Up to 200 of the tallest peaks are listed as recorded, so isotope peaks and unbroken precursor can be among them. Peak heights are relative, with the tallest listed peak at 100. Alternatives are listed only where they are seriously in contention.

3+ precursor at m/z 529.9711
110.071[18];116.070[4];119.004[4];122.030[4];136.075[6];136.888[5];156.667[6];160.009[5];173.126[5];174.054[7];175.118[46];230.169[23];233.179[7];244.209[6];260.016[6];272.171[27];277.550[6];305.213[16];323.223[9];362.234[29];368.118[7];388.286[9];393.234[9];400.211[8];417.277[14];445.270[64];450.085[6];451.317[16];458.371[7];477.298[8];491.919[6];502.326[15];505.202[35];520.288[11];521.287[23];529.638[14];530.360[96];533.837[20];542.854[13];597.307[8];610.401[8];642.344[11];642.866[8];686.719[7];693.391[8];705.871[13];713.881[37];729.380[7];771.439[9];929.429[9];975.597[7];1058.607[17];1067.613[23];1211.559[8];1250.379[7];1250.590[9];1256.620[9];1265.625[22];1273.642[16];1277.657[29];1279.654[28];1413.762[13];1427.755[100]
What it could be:
1. [TMTpro]-TDK[TMTpro]LW[Dioxidation]ER (90%)
PTMs: a TMTpro tag on the N-terminus, a TMTpro tag on K3 and dioxidation on W5
Formula: C58[13C]14H116N14[15N]4O21
Calculated monoisotopic mass: 1586.8914 Da
Cleavages seen: 5 of 6
Protein match: ATP-dependent RNA helicase DDX1 (Ddx1, Q91VR5)
Taxon: Mus musculus
Neutral mass: 1586.891 Da
Stretches of unproven order: T1-D2
Annotation: 175.118 y1 +R, 1067.613 y5, 521.287 b2 +[TMTpro]-TD, 477.298 b3^2+ +K[TMTpro], 533.837 b4^2+ +L, 642.866 b5^2+ +W[Dioxidation], 1413.762 b6 +E, 505.202 y3-NH3, 305.213 whole tag

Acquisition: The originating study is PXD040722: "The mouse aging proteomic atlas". Taxonomy: Mus musculus. Sample details: strain: C57BL/6J; genotype: wild type; mixed in run: ages 6, 15, 24 and 30 months. Protease used: trypsin. Spectra were acquired on Orbitrap Fusion Lumos.